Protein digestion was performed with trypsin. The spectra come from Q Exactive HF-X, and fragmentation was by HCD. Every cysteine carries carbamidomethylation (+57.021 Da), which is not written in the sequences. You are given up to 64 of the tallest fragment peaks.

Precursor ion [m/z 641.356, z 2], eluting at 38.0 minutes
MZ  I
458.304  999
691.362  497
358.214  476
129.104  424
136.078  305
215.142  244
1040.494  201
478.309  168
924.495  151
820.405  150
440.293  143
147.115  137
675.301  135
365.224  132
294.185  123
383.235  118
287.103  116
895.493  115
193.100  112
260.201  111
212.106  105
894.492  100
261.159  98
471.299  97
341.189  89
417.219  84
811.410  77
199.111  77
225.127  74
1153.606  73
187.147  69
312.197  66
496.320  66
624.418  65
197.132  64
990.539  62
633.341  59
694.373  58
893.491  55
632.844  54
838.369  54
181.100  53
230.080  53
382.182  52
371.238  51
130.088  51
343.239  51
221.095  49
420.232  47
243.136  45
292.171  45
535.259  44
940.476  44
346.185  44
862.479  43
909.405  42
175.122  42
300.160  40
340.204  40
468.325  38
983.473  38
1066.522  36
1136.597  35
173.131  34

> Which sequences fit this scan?
KYQDYILPNK 0.99

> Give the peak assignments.
129.104 y(1)-H2O, 130.088 y(1)-NH3, 136.078 imm(Y), 147.115 y(1), 261.159 y(2), 292.171 b(2), 340.204 y(3)-H2O, 341.189 y(3)-NH3, 358.214 y(3), 420.232 b(3), 471.299 y(4), 535.259 b(4), 632.844 p-NH3(2+), 633.341 p-NH3(2+) 13C, 811.410 b(6), 862.479 y(7), 924.495 b(7), 990.539 y(8), 1153.606 y(9)

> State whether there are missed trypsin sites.
1 in total, after K1.